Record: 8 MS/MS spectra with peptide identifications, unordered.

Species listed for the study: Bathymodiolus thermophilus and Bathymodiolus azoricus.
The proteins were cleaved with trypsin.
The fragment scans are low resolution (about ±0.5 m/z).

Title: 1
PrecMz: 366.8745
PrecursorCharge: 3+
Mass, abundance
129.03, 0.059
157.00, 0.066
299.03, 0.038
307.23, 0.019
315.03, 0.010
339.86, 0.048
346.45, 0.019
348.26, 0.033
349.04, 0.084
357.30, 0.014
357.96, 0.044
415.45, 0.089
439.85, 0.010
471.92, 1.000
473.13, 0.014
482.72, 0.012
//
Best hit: GVLDAFIAHR
Estimated probability: 0.90
Residues the ladder does not order: G1-V2, A5-R10
Fragment annotation:
y8++ 471.92
y7++ 415.45
a2 129.03
y6++ 357.96

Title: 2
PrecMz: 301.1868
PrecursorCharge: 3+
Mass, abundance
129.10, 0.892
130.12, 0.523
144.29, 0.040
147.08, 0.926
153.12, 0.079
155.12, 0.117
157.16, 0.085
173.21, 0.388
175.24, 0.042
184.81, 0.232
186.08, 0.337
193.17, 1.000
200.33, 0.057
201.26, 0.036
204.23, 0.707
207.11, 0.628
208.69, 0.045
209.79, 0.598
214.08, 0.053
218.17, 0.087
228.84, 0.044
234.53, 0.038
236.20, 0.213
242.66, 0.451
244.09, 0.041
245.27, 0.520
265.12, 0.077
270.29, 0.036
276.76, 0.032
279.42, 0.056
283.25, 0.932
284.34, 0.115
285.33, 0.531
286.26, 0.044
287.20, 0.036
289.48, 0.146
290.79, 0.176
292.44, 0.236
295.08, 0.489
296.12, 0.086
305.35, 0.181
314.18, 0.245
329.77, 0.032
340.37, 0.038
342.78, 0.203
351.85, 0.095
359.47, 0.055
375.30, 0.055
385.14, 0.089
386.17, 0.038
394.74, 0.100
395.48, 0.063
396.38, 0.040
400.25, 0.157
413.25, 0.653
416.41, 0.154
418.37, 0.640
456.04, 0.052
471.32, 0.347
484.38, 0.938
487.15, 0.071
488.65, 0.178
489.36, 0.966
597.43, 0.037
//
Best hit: KNAVALSAK
Estimated probability: 0.99
Residues the ladder does not order: K1-A3
Fragment annotation:
y5 489.36
b5 484.38
y1 147.08
y1-H2O 129.10
b4 413.25
y4 418.37
b4++ 207.11
y4++ 209.79
y5++ 245.27
b5++ 242.66
b3 314.18
b7++ 342.78
y3 305.35
y2 218.17
b6 597.43

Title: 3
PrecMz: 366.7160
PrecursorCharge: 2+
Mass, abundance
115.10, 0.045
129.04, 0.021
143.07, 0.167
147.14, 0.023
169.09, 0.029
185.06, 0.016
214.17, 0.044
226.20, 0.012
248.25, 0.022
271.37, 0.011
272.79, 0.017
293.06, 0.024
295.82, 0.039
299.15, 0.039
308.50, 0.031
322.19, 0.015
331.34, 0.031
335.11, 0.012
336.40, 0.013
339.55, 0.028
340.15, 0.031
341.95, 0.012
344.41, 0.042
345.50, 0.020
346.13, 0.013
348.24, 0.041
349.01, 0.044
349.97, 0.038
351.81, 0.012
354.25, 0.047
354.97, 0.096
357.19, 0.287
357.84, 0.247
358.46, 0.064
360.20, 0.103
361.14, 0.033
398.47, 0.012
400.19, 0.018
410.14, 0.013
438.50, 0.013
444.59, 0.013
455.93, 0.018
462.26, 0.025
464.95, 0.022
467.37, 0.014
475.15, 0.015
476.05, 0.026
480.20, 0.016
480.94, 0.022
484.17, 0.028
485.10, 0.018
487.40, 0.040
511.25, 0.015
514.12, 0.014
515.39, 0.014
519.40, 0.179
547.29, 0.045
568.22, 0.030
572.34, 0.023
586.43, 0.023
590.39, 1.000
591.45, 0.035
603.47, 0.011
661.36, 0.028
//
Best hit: AAAGTLTK
Estimated probability: 0.99
Residues the ladder does not order: T5-L6
Fragment annotation:
y6 590.39
precursor-H2O++ 357.84
y5 519.40
b2 143.07
b5-H2O 354.25
a2 115.10
b3 214.17
y6 13C 591.45
y7 661.36
y4 462.26
y6-H2O 572.34
b7 586.43
y1 147.14
y2 248.25

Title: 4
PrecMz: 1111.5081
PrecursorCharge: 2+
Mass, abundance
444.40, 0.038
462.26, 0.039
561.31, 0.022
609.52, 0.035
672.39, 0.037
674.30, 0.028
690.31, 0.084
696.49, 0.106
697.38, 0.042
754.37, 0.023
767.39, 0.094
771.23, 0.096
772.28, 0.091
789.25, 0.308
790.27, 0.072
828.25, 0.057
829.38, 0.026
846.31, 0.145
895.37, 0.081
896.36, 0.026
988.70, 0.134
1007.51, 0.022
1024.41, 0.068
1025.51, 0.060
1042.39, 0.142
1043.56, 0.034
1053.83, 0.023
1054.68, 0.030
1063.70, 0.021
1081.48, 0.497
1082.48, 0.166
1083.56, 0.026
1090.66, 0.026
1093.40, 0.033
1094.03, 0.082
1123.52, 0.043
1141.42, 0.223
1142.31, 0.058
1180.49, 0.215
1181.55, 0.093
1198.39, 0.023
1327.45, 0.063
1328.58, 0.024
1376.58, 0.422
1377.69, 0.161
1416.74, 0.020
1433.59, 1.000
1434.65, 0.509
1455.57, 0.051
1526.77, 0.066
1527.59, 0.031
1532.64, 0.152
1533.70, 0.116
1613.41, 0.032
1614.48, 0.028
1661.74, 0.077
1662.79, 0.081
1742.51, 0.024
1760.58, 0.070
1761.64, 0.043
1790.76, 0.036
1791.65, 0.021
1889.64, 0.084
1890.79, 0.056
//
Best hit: DMGQEEVGPVVGEQASFEWK
Estimated probability: 0.99
Residues the ladder does not order: D1-M2, G3-Q4, P9-V10, S16-F17, W19-K20
Fragment annotation:
y13 1433.59
y13 13C 1434.65
y9 1081.48
y12 1376.58
b7 789.25
b11 1141.42
y10 1180.49
y9 13C 1082.48
y12 13C 1377.69
y14 1532.64
b8 846.31
b10 1042.39
y18++ 988.70
y14 13C 1533.70
b7-H2O 771.23
y6 767.39
y10 13C 1181.55
b6 690.31
b18 1889.64
y15 13C 1662.79
y7 895.37
y15 1661.74
b7 13C 790.27
b17 1760.58
b15 1526.77
b13 1327.45
b11 13C 1142.31
b8-H2O 828.25
b18 13C 1890.79
b14 1455.57
b11-H2O 1123.52
b17 13C 1761.64
y3 462.26
y16 1790.76
b10 13C 1043.56
b15 13C 1527.59
y7 13C 896.36
b13 13C 1328.58
b12 1198.39
y8-NH3 1007.51
y16 13C 1791.65
y13-NH3 1416.74

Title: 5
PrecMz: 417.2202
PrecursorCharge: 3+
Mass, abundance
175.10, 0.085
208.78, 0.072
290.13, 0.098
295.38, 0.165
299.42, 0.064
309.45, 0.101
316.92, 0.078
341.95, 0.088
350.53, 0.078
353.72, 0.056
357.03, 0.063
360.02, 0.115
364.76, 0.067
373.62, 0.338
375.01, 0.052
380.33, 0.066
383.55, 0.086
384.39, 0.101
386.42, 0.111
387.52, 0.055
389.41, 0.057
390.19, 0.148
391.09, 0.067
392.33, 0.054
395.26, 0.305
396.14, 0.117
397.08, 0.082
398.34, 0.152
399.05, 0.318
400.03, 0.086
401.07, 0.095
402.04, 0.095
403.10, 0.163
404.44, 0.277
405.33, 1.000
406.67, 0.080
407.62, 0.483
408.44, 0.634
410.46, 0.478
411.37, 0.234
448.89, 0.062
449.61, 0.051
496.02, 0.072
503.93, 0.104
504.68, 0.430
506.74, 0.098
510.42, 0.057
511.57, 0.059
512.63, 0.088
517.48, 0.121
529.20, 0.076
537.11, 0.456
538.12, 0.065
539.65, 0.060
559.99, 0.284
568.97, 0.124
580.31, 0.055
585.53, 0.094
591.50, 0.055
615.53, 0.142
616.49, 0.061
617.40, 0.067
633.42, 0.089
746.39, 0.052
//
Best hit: IKDM(+15.99)IETLDR
Estimated probability: 0.99
Residues the ladder does not order: M4-I5, E6-T7
Fragment annotation:
y8++ 504.68
y6++ or b6++ 373.62
y3 403.10
y9++ 568.97
b5++ 309.45
y2 290.13
y1 175.10
b5 617.40
b3 357.03

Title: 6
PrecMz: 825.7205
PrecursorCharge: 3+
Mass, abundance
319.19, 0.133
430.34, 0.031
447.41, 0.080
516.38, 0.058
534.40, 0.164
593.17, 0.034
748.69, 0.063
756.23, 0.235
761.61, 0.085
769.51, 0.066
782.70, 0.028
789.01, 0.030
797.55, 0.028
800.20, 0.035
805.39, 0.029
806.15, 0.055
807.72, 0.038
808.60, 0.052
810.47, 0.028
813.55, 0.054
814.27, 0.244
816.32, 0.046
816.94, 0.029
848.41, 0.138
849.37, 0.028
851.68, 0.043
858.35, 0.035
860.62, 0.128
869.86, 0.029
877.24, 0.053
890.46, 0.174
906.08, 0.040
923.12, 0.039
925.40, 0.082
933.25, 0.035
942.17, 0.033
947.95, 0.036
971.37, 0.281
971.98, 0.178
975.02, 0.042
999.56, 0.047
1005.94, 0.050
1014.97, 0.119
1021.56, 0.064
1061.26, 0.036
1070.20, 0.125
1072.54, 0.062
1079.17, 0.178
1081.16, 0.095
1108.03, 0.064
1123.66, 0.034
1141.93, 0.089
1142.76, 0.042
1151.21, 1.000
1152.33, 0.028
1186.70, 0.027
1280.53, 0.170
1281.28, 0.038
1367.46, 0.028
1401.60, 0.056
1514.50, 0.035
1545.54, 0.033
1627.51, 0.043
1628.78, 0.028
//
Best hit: WQYDYPQEGISFISNLSQGSR
Estimated probability: 0.99
Residues the ladder does not order: W1-Q2, P6-I10, N15-L16, G19-S20
Fragment annotation:
b20++ 1151.21
b16++ 971.37
b13++ 814.27
b5 756.23
b18++ 1079.17
b10 1280.53
y5 534.40
y8 848.41
y3 319.19
y16++ 860.62
b18-H2O++ 1070.20
b17++ 1014.97
y19++ 1081.16
b20-H2O++ 1141.93
y7 761.61
y4 447.41
b17-H2O++ 1005.94
y18++ 999.56
b15-H2O++ 906.08
b12 1514.50
b4 593.17
y17++ 942.17
b13-H2O++ 805.39
y8 13C 849.37
b11 1367.46

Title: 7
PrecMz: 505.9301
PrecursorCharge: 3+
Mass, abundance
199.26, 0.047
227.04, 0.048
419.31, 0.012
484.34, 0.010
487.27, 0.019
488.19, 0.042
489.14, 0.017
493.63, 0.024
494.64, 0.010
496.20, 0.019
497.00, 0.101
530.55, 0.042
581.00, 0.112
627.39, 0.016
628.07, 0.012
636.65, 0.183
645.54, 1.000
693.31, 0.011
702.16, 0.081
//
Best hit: IIETGNEKEANAAR
Estimated probability: 0.90
Residues the ladder does not order: G5-R14
Fragment annotation:
y12++ 645.54
y12-H2O++ or y12-NH3++ 636.65
y11++ 581.00
y13++ 702.16
b2 227.04
a2 199.26
y10++ 530.55

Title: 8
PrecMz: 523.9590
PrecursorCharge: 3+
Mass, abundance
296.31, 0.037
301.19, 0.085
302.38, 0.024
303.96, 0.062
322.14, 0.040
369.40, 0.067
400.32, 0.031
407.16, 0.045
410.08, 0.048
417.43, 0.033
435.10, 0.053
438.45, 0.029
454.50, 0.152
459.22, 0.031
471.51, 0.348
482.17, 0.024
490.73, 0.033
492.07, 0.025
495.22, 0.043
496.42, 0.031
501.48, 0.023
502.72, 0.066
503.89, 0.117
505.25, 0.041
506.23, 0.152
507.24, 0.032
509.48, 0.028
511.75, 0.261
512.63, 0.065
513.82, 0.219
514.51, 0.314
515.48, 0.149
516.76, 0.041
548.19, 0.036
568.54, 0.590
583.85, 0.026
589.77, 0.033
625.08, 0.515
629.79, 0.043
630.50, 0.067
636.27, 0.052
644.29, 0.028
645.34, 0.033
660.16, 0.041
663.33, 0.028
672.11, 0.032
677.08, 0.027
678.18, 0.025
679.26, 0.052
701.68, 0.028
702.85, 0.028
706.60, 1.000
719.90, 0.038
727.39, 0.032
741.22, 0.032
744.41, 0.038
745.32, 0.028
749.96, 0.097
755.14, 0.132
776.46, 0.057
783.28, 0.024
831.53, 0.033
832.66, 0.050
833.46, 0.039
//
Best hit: ASYILDNPNKPLPK
Estimated probability: 0.99
Residues the ladder does not order: N7-K14
Fragment annotation:
y12++ 706.60
y10++ 568.54
y11++ 625.08
y12+++ 471.51
y9++ 511.75
y8++ or y4 454.50
y13++ 749.96
b3 322.14
b6 663.33